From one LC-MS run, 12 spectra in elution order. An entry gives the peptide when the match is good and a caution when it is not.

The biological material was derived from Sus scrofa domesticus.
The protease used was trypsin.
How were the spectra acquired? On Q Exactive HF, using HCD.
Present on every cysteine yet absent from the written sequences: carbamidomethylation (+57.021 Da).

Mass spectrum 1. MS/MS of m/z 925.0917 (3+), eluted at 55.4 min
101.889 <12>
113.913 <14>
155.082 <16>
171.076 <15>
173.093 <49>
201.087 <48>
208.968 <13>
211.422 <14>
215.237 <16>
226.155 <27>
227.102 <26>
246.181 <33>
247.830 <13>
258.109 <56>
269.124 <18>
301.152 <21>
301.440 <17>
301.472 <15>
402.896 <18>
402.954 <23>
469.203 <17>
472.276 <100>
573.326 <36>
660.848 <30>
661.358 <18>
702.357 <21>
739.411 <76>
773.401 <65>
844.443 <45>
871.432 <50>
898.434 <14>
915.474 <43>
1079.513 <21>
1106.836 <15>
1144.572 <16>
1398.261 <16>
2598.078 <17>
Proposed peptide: AEGAGTEEEGTPKENETQAAAETPEVK
Estimated confidence: fairly high
PTMs: none; Formula: C113H181N31O50; Calculated mass: 2772.2574 Da; Mass error: -1.5 ppm; Protein match: Brain abundant membrane attached signal protein 1 (BASP1, A0A8D0PSH7)
What each peak is: [(173.093, "a2+"), (201.087, "b2+"), (226.155, "PK internal"), (227.102, "PE internal"), (246.181, "y2+"), (258.109, "b3+"), (301.152, "TQA internal"), (469.203, "b6-H2O+"), (472.276, "y4+"), (573.326, "y5+"), (702.357, "y6+"), (773.401, "y7+"), (844.443, "y8+"), (871.432, "y16++"), (898.434, "y9-NH3+"), (915.474, "y9+"), (1079.513, "y20++"), (1144.572, "y11+")]

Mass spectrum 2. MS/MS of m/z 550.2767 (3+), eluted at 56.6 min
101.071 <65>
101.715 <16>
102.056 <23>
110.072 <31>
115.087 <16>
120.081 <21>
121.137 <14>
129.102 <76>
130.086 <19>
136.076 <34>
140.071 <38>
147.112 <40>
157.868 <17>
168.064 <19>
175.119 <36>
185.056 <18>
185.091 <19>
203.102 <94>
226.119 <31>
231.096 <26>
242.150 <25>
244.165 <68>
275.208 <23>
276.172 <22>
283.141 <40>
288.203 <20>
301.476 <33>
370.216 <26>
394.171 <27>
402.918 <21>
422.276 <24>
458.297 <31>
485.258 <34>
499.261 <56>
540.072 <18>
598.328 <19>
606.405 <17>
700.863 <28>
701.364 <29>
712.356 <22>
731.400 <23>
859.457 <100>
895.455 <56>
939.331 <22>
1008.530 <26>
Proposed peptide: TEQGPQIDETQFKK
Estimated confidence: fairly high
PTMs: none; Formula: C71H113N19O26; Calculated mass: 1647.8104 Da; Mass error: -1.3 ppm
What each peak is: [(101.071, "immonium Q"), (102.056, "immonium E"), (120.081, "immonium F"), (129.102, "y1-H2O+"), (130.086, "y1-NH3+"), (147.112, "y1+"), (203.102, "a2+"), (231.096, "b2+"), (275.208, "y2+"), (283.141, "QGP internal"), (422.276, "y3+"), (700.863, "y12-H2O++"), (701.364, "y12-NH3++"), (895.455, "y7+"), (1008.530, "y8+")]

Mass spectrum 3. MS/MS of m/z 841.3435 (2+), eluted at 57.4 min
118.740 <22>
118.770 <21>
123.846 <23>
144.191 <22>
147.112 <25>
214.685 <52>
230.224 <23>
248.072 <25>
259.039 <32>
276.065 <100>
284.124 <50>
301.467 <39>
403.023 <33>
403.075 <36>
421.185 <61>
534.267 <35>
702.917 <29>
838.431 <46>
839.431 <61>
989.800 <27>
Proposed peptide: DCVGDETENQICNK
Estimated confidence: fairly high
PTMs: only the fixed ones; Formula: C64H104N20O29S2; Calculated mass: 1680.6719 Da; Mass error: +0.3 ppm
What each peak is: [(147.112, "y1+"), (248.072, "a2+"), (276.065, "b2+"), (421.185, "y3+"), (534.267, "y4+")]

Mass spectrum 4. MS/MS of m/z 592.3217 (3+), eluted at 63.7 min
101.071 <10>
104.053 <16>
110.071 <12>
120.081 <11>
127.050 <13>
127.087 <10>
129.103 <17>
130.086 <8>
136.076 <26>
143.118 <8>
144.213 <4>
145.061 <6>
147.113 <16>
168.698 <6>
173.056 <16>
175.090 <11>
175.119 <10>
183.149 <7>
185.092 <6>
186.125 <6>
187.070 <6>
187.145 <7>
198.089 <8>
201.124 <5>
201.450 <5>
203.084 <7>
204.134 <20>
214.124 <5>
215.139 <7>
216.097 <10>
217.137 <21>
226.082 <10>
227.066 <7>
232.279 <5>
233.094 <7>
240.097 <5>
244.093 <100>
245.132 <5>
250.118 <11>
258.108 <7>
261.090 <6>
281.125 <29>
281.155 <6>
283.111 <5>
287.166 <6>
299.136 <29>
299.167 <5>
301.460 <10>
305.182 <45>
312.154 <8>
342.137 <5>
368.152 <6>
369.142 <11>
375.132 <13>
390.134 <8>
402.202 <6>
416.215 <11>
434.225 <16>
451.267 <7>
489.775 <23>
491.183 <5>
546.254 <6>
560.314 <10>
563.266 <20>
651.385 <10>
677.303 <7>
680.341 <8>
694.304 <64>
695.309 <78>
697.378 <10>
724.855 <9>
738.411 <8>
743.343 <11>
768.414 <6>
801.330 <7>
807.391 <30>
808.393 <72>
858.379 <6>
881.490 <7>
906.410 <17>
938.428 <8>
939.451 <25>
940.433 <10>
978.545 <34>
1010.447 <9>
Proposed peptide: QEQIQAVPLAHSQAVR
Estimated confidence: fairly high
PTMs: none; Formula: C76H127N25O24; Calculated mass: 1773.9486 Da; Mass error: -3.0 ppm
What each peak is: [(101.071, "a1+"), (110.071, "immonium H"), (175.119, "y1+"), (240.097, "b2-H2O+"), (258.108, "b2+"), (368.152, "b3-H2O+"), (369.142, "b3-NH3+"), (489.775, "y9++"), (560.314, "y5+"), (680.341, "b6-H2O+"), (697.378, "y6+"), (768.414, "y7+"), (881.490, "y8+"), (978.545, "y9+")]
Probable co-eluting peptide: GDAMIMEETGK, 2+, precursor 591.26. Ions: y1+ 147.113, b2+ 173.056, y2+ 204.134, b3+ 244.093, y3+ 305.182, b4+ 375.132, y4+ 434.225, y5+ 563.266, y6+ 694.304, y7+ 807.391, y8+ 938.428

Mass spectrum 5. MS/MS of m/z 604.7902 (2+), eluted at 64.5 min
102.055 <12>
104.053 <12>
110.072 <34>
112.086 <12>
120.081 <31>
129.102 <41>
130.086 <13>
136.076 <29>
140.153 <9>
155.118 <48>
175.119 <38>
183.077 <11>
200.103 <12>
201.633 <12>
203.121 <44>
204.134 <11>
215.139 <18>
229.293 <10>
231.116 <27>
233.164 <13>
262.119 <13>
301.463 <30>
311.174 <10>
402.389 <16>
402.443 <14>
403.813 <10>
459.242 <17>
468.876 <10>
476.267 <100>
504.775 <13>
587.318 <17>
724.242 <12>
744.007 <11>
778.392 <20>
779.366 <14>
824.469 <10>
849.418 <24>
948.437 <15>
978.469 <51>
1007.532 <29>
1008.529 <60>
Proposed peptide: VMEAFQQAER
Estimated confidence: fairly high
PTMs: none; Formula: C51H81N15O17S; Calculated mass: 1207.5656 Da; Mass error: +0.2 ppm
What each peak is: [(102.055, "immonium E"), (104.053, "immonium M"), (112.086, "immonium R-NH3"), (120.081, "immonium F"), (175.119, "y1+"), (203.121, "a2+"), (231.116, "b2+"), (778.392, "y6+"), (849.418, "y7+"), (978.469, "y8+")]

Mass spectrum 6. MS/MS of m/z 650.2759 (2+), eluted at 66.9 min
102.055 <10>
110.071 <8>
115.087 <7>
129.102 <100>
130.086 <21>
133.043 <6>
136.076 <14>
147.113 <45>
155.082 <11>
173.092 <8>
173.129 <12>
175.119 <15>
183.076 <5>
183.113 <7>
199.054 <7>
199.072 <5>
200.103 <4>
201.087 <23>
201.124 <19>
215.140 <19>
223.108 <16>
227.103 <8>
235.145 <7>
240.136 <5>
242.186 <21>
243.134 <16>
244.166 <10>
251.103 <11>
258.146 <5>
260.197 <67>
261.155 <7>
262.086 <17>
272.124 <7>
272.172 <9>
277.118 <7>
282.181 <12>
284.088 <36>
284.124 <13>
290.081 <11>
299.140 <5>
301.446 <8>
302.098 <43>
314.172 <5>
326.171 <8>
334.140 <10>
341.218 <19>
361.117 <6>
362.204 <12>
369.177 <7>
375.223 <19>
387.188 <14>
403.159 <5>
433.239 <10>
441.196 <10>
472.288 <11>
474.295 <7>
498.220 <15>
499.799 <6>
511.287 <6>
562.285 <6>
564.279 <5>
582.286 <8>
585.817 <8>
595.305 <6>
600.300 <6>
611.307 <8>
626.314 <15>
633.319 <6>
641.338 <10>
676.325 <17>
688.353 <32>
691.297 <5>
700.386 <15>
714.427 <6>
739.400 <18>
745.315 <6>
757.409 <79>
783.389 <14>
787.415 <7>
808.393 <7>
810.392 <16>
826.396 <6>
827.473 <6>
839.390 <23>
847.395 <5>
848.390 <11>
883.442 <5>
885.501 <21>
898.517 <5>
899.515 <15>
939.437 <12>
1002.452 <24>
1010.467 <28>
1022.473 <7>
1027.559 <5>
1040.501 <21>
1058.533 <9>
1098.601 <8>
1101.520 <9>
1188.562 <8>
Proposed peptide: CEAETNFICR
Estimated confidence: fairly high
PTMs: only the fixed ones; Formula: C52H82N16O19S2; Calculated mass: 1298.5384 Da; Mass error: -0.9 ppm
What each peak is: [(102.055, "immonium E"), (133.043, "a1+"), (175.119, "y1+"), (262.086, "a2+"), (290.081, "b2+"), (361.117, "b3+"), (595.305, "y4+"), (810.392, "y6+"), (939.437, "y7+"), (1010.467, "y8+")]

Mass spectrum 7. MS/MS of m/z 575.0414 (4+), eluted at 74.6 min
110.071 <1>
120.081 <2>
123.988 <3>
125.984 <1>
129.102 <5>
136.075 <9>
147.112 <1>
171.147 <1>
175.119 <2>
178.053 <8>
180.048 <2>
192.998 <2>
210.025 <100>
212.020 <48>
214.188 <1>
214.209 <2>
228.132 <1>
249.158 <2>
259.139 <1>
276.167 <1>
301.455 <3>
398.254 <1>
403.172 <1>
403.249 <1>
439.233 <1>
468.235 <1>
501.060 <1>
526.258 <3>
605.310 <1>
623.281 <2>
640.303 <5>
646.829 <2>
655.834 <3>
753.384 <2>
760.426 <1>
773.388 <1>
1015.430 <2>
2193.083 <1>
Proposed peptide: KLNIPRDEQDTYAINSYTR
Estimated confidence: fairly high
PTMs: none; Formula: C99H157N29O34; Calculated mass: 2296.1448 Da; Mass error: -3.6 ppm; Protein match: Acetyl-CoA acetyltransferase, mitochondrial (ACAT1, A0A4X1UYA3)
What each peak is: [(136.075, "immonium Y"), (175.119, "y1+"), (214.188, "a2+"), (259.139, "y2-NH3+"), (276.167, "y2+"), (439.233, "y3+"), (526.258, "y4+"), (605.310, "b10++"), (623.281, "y5-NH3+"), (640.303, "y5+"), (646.829, "b11-H2O++"), (655.834, "b11++"), (753.384, "y6+")]

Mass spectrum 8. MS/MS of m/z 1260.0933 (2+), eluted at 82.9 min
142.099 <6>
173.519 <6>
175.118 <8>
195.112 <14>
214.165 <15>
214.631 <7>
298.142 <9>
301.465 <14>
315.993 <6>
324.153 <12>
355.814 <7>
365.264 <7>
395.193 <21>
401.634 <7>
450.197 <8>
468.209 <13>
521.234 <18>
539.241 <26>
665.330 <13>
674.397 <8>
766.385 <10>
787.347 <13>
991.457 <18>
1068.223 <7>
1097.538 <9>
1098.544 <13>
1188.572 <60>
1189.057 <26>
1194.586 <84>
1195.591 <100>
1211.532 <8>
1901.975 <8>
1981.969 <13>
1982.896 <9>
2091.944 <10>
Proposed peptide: SGPPEAPSTGTGSAQPPSFTYAQQR
Estimated confidence: fairly high
PTMs: none; Formula: C108H163N31O39; Calculated mass: 2518.1724 Da; Mass error: -0.2 ppm
What each peak is: [(175.118, "y1+"), (324.153, "PPE internal"), (395.193, "PPEA internal"), (450.197, "b5-H2O+"), (468.209, "b5+"), (521.234, "b6-H2O+"), (539.241, "b6+"), (665.330, "y5+"), (766.385, "y6+"), (1097.538, "y9+"), (1194.586, "y10+"), (1195.591, "y10+ 13C")]

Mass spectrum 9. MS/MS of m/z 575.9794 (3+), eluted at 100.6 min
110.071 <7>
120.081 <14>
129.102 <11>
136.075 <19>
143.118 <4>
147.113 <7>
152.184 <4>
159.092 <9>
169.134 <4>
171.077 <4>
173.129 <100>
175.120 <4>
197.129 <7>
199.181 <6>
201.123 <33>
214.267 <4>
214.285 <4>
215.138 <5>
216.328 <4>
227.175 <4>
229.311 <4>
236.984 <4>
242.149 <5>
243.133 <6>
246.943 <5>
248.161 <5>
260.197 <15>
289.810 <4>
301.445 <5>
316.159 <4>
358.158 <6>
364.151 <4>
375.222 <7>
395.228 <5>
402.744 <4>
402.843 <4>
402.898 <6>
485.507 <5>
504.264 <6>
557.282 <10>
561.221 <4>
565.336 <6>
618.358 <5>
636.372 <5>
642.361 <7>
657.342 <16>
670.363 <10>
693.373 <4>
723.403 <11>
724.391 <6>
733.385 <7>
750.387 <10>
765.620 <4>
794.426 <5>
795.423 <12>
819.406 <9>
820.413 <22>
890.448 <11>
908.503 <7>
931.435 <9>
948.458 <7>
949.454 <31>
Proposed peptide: RANNTLYGLSAGIFTK
Estimated confidence: high
PTMs: none; Formula: C77H124N22O23; Calculated mass: 1724.9210 Da; Mass error: -2.7 ppm
What each peak is: [(120.081, "immonium F"), (129.102, "y1-H2O+"), (136.075, "immonium Y"), (147.113, "y1+"), (242.149, "AGI internal"), (248.161, "y2+"), (395.228, "y3+"), (557.282, "b5+"), (565.336, "y5+"), (618.358, "y6-H2O+"), (636.372, "y6+"), (670.363, "b6+"), (723.403, "y7+"), (890.448, "b8+")]

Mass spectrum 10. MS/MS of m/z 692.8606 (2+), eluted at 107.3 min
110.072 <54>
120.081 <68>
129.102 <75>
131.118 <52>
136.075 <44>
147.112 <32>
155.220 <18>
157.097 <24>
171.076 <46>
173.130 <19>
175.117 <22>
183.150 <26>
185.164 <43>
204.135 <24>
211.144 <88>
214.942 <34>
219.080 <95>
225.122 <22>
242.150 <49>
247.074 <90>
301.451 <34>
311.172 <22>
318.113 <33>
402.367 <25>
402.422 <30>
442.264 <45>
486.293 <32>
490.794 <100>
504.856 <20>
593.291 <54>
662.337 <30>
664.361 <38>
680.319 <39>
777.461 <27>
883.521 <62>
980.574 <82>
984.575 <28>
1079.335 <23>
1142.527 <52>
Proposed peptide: DMASPPGIEVALGK
Estimated confidence: fairly high
PTMs: none; Formula: C60H101N15O20S; Calculated mass: 1383.7068 Da; Mass error: -0.1 ppm
What each peak is: [(129.102, "y1-H2O+"), (147.112, "y1+"), (204.135, "y2+"), (219.080, "a2+"), (242.150, "ALG internal"), (247.074, "b2+"), (318.113, "b3+"), (442.264, "y9++"), (490.794, "y10++"), (883.521, "y9+"), (980.574, "y10+")]

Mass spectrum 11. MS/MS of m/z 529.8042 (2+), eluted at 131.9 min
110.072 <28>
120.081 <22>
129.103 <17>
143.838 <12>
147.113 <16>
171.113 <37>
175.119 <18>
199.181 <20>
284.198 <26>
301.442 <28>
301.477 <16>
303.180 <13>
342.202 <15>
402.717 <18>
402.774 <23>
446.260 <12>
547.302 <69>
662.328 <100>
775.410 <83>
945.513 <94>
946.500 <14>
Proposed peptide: IGLLDLMQR
Estimated confidence: high
PTMs: none; Formula: C46H83N13O13S; Calculated mass: 1057.5954 Da; Mass error: -1.5 ppm
What each peak is: [(171.113, "b2+"), (175.119, "y1+"), (284.198, "b3+"), (303.180, "y2+"), (342.202, "LLD internal"), (547.302, "y4+"), (662.328, "y5+"), (775.410, "y6+"), (945.513, "y8+")]

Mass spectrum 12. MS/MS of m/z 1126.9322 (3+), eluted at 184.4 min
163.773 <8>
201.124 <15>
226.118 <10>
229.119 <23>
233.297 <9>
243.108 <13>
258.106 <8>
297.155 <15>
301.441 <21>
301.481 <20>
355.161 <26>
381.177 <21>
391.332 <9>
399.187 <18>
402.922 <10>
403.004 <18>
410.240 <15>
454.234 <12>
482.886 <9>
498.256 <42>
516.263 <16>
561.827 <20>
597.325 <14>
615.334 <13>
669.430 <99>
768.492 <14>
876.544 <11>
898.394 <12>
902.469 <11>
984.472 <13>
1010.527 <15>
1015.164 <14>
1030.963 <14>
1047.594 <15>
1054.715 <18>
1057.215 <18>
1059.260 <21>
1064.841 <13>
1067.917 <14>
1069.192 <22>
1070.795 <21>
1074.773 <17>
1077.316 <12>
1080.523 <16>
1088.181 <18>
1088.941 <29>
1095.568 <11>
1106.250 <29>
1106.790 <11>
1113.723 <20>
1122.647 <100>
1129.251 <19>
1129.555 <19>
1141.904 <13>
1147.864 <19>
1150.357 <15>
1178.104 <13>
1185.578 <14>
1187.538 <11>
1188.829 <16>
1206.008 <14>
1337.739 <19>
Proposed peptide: DLSTVVSQELECVNQIIISQPQEVPAQLLK
Estimated confidence: low
What each peak is: [(201.124, "a2+"), (229.119, "b2+"), (297.155, "PAQ internal"), (355.161, "PQE internal"), (399.187, "b4-H2O+"), (410.240, "PAQL internal"), (498.256, "b5-H2O+"), (516.263, "b5+"), (561.827, "y10++"), (597.325, "b6-H2O+"), (615.334, "b6+"), (669.430, "y6+"), (768.492, "y7+"), (1122.647, "y10+"), (1337.739, "y12+")]